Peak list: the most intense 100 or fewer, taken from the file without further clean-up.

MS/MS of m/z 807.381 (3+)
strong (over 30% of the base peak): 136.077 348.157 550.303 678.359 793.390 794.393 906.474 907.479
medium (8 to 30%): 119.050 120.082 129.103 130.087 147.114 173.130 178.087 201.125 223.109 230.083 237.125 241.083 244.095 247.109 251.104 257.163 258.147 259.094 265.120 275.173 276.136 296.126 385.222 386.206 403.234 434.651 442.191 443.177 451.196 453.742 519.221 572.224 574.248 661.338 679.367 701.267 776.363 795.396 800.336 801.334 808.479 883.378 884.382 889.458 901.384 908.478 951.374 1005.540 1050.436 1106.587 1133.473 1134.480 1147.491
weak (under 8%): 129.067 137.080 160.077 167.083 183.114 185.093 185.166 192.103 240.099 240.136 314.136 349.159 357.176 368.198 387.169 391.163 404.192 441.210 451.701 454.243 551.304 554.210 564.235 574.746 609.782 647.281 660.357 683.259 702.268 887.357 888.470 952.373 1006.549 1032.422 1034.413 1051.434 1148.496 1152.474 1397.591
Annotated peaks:
120.082 imm(F)
129.103 y1-H2O
130.087 y1-NH3
136.077 imm(Y)
137.080 imm(Y) iso1
147.114 y1
167.083 internal SP-H2O
173.130 internal VT-CO
183.114 internal VT-H2O
185.093 internal SP
201.125 internal VT
223.109 a2
237.125 internal TY-CO
241.083 internal EE-H2O
244.095 internal N(deam)Q
247.109 internal TY-H2O
251.104 b2
257.163 y2-H2O
258.147 y2-NH3
259.094 internal EE
265.120 internal TY
275.173 y2
276.136 internal QF
296.126 internal PSE-H2O
314.136 internal PSE
348.157 b3
349.159 b3 iso1
385.222 y3-H2O
386.206 y3-NH3
391.163 internal N(deam)QF
403.234 y3
443.177 internal PSEE
453.742 y7^2
454.243 y7^2 iso1
519.221 internal N(deam)QFQ
550.303 y4
551.304 y4 iso1
564.235 b5
572.224 internal PSEEE
661.338 y5-NH3
678.359 y5
679.367 y5 iso1
701.267 internal PSEEEE
702.268 internal PSEEEE iso1
776.363 y6-NH3
793.390 y6
794.393 y6 iso1
795.396 y6 iso2
889.458 y7-NH3
906.474 y7
907.479 y7 iso1
908.478 y7 iso2
951.374 b8
952.373 b8 iso1
1005.540 y8
1006.549 y8 iso1
1032.422 b9-H2O
1050.436 b9
1051.434 b9 iso1
1106.587 y9
1133.473 b10-H2O
1134.480 b10-H2O iso1
1397.591 b12-H2O
Assignment: YSPSEEEEVTYTVIN(deam)QFQQK
Chance of being right: 98%
Alternatives: n/a
PTMs: deamidation on N15
Molecular formula: C107H158N24O40
Theoretical neutral mass: 2419.1067 Da
Share of listed intensity explained: 80%
Bonds covered: 14 of 19
Protein match: piRNA biogenesis protein EXD1 (EXD1, Q8NHP7)
Taxon: Homo sapiens
Observed mass: 2419.121 Da

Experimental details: The biological material was derived from Homo sapiens. The peptides come from proteins digested with trypsin. Fragmentation | HCD.